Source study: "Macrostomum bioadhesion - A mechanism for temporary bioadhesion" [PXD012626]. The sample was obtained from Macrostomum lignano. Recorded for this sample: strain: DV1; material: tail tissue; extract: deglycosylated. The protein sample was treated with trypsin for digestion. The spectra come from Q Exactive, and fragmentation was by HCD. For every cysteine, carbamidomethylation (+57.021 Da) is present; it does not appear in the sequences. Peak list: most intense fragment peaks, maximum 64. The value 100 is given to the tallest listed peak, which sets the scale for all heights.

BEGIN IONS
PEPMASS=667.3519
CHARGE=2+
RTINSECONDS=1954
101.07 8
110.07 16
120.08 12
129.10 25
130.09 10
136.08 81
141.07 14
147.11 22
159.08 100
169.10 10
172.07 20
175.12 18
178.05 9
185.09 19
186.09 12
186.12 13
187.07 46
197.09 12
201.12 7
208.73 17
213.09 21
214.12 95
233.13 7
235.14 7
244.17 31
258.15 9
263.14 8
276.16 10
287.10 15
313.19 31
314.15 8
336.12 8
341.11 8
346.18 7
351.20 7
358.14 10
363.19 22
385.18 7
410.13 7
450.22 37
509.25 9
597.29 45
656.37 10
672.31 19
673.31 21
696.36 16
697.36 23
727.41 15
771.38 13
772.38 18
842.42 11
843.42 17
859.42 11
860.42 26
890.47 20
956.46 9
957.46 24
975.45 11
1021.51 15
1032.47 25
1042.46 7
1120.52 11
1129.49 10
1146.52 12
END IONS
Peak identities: 147.11 -> y1 +K, 244.17 -> y2 +P, 656.37 -> y6, 727.41 -> y7 +A, 890.47 -> y8 +Y, 1021.51 -> y9 +M, 214.12 -> b2 +VN, 313.19 -> b3 +V, 129.10 -> y1-H2O, 130.09 -> y1-NH3, 197.09 -> b2-NH3, 186.12 -> a2, 314.15 -> internal GQQ, 385.18 -> internal AGQQ, 101.07 -> imm(Q), 136.08 -> imm(Y)
Best match: VNVMYAGQQVPK, near certain
Formula: C59H96N16O17S
Theoretical neutral mass: 1332.6860 Da
Error: +2.4 ppm
Share of listed intensity explained: 33%
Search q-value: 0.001
Residues whose order the peaks leave open: V1-N2, G7-V10